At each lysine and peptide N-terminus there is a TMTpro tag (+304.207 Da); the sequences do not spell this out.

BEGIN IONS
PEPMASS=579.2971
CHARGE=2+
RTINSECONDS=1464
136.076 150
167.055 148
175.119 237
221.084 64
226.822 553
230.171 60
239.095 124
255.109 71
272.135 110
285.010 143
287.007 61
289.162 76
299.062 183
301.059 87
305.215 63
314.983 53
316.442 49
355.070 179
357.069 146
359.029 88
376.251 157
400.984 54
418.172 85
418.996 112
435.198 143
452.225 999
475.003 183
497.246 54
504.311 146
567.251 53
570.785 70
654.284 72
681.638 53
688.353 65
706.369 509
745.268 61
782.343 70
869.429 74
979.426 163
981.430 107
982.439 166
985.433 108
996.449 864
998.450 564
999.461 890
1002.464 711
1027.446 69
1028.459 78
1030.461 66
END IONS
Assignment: AQSDYNR
How sure: 99%
Other candidates: n/a
PTMs: only the fixed ones
Chemical formula: C42[13C]7H77N13[15N]2O17
Intensity explained: 32%
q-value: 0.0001
Labelled peaks: 175.119 is y1 | 289.162 is y2 | 452.225 is y3 | 567.251 is y4 | 654.284 is y5 | 782.343 is y6 | 376.251 is b1 | 504.311 is b2 | 706.369 is b4 | 869.429 is b5 | 272.135 is y2-NH3 | 435.198 is y3-NH3 | 688.353 is b4-H2O | 570.785 is precursor-NH3++ | 136.076 is imm Y | 305.215 is intact tag

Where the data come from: Protease: trypsin. Instrument: Orbitrap Fusion Lumos.